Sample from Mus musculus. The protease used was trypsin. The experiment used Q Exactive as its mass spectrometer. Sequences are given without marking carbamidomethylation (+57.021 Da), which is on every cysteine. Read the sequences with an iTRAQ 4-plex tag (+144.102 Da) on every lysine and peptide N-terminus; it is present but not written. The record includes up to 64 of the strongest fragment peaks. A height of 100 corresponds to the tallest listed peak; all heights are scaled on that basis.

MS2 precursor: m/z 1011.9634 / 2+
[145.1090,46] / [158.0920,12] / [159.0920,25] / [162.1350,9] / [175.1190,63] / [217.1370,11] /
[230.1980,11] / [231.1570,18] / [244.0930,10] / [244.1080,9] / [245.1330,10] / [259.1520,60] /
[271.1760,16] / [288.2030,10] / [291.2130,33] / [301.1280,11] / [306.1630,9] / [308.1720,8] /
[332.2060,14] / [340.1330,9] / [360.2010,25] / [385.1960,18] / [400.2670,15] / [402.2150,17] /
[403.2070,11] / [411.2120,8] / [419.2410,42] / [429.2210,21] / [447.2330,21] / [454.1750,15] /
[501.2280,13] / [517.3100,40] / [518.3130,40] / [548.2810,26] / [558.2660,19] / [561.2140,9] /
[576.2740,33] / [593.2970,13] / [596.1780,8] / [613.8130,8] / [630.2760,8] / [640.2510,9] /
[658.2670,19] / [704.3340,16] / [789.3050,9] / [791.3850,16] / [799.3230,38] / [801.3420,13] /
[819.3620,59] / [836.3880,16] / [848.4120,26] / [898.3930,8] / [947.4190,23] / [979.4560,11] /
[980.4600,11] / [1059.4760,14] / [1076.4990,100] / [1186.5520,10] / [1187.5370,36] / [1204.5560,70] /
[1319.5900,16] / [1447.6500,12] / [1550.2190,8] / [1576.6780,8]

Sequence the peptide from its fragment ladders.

The precursor's neutral mass is 2021.912 Da, given m/z 1011.9634 and charge 2+.

From the C-terminus, the y series, with water plus one proton (19.018) as its origin:
y1 175.1190: +156.1012 = R
y2 288.2030: +113.0840 = L/I
y3 419.2410: +131.0380 = M
y4 548.2810: +129.0400 = E
y6 791.3850: +243.1040 = a gap (could be D + Q, or E + N, or G + W, in either order)
y7 848.4120: +57.0270 = G
y8 979.4560: +131.0440 = M
y9 1076.4990: +97.0430 = P
y10 1204.5560: +128.0570 = Q
y11 1319.5900: +115.0340 = D
y12 1447.6500: +128.0600 = Q
y13 1576.6780: +129.0280 = E
What remains between the final y ion and the whole peptide (MH+)? 446.24 = a stretch of undetermined residues

Reading from the N-terminal end, the b series starts at a proton (1.007):
b1 259.1520: +258.1447 = N with the terminal +144.10
b2 360.2010: +101.0490 = T
b3 447.2330: +87.0320 = S
b4 576.2740: +129.0410 = E
b5 704.3340: +128.0600 = Q
b6 819.3620: +115.0280 = D
b7 947.4190: +128.0570 = Q

These singly charged ions give only part of the sequence: NTSEQDQPMG<243.1040>EMLR. Each L may be isoleucine.

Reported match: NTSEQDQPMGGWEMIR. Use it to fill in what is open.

Gap 243.1040 -> GW (243.101)
Its calculated mass is 2021.906 Da, and the precursor gives 2021.912.

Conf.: very strong, 99%
Annotation: 145.1090 intact tag, 158.0920 y1-NH3, 159.0920 imm. W, 175.1190 y1, 217.1370 internal MI-CO, 231.1570 a1, 244.0930 internal QD, 244.1080 internal GW, 245.1330 internal MI, 259.1520 b1, 271.1760 y2-NH3, 288.2030 y2, 301.1280 internal GGW, 332.2060 a2, 360.2010 b2, 402.2150 y3-NH3, 419.2410 y3, 429.2210 b3-H2O, 447.2330 b3, 548.2810 y4, 558.2660 b4-H2O, 576.2740 b4, 658.2670 internal PMGGWE, 704.3340 b5, 791.3850 y6, 801.3420 b6-H2O, 819.3620 b6, 848.4120 y7, 947.4190 b7, 979.4560 y8, 980.4600 y8 iso1, 1059.4760 y9-NH3, 1076.4990 y9, 1186.5520 y10-H2O, 1187.5370 y10-NH3, 1204.5560 y10, 1319.5900 y11, 1447.6500 y12, 1576.6780 y13